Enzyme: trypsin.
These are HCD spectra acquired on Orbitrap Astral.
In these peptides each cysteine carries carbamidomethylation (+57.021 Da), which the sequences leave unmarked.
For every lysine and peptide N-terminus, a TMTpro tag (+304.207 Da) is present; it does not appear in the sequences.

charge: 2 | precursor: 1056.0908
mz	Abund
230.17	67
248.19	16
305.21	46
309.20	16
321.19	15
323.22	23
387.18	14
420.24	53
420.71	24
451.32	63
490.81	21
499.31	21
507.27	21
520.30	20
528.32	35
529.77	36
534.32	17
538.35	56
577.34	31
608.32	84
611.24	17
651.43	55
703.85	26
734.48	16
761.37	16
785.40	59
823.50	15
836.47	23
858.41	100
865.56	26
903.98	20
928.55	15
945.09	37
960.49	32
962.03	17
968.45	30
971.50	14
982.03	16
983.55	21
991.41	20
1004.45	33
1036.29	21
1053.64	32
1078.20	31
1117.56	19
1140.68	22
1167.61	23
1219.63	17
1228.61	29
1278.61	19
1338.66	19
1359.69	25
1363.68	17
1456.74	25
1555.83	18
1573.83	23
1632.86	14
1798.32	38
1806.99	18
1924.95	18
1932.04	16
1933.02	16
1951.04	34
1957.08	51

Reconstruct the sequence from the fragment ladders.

Neutral precursor mass: 2110.167 Da, from m/z 1056.0908 at charge 2+.

Beginning at water plus a proton (19.018), read the y ions from the C-terminus:
y1 451.32: +432.30 = K(+304.21)
y2 538.35: +87.03 = S
y3 651.43: +113.08 = L/I
y5 865.56: +214.13 = a gap consistent with L/I + T
y7 1053.64: +188.08 = a gap consistent with G + M, or S + T
y8 1140.68: +87.04 = S
Subtract the last y ion from the whole peptide (MH+): 970.49 = a gap that this step does not resolve

Stepping through the b ions from the N-terminus, beginning from a proton (1.007):
b1 420.24: +419.23 = D with the terminal +304.21
b2 507.27: +87.03 = S
b3 608.32: +101.05 = T
b5 858.41: +250.09 = a gap consistent with S + Y
b6 971.50: +113.09 = L/I
b ion 1359.69: +388.19 = a gap that this step does not resolve
b ion 1573.83: +214.14 = a gap consistent with L/I + T
From the last b ion up to MH+ less water: 519.33 = a gap consistent with K(+304.21) + S

The complement of y 865.56 lies 113.07 from b 1359.69: L/I
The complement of y 651.43 lies 101.06 from b 1359.69: T

So far the sequence reads DST<250.09>LS<188.08>LTLSK, with masses in place of the unread parts. Any L could be I.

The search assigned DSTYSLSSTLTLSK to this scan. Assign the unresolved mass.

250.09 = YS (calculated 250.095)
188.08 = ST (calculated 188.080)
Peptide mass: 2110.165 Da (calculated).

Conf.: very high, 99%
Matched peaks: 451.32 = y(1), 538.35 = y(2), 651.43 = y(3), 865.56 = y(5), 1053.64 = y(7), 1140.68 = y(8), 420.24 = b(1), 507.27 = b(2), 608.32 = b(3), 858.41 = b(5), 971.50 = b(6), 1359.69 = b(10), 1573.83 = b(12), 734.48 = y(4)-18, 1228.61 = b(9)-18, 1555.83 = b(12)-18, 305.21 = tag ion